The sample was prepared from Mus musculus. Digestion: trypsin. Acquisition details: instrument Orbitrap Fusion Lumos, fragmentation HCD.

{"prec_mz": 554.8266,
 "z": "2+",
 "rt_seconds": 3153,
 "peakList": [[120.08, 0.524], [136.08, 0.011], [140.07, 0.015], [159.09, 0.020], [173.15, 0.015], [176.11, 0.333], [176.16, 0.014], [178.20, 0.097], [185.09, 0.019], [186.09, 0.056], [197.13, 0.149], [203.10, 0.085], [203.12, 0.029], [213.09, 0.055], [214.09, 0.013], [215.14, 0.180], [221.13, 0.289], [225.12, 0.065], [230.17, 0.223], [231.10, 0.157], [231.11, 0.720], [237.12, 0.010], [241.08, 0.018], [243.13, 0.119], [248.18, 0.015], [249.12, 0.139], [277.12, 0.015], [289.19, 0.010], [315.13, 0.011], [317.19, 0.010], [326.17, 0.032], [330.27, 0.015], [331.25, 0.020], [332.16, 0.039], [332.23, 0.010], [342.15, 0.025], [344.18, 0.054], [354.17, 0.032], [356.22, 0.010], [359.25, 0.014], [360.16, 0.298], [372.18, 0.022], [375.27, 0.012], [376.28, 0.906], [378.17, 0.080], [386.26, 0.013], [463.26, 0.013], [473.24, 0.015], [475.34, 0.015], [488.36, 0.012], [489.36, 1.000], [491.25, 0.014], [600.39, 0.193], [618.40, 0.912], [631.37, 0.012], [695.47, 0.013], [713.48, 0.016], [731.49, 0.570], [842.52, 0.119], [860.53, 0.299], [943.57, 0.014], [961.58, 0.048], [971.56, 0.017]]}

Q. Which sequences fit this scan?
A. {"FTELELK(tmt)": "very high, 99%"}

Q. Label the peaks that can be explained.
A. y1 (376.28), y2 (489.36), y3 (618.40), y4 (731.49), y5 (860.53), y6 (961.58), b2 (249.12), b3 (378.17), b4 (491.25), y1-NH3 (359.25), y3-H2O (600.39), y4-H2O (713.48), y5-H2O (842.52), y6-H2O (943.57), b2-H2O (231.11), b3-H2O (360.16), b4-H2O (473.24), a2 (221.13), a4 (463.26), internal-TE-CO (203.10), internal-TE-H2O (213.09), internal-EL-CO (215.14), internal-EL-H2O (225.12), internal-TE (231.10), internal-EL (243.13), internal-TEL-H2O (326.17), internal-TEL (344.18), internal-ELE-H2O (354.17), internal-LEL (356.22), internal-ELE (372.18), immonium F (120.08), cleaved tag (230.17)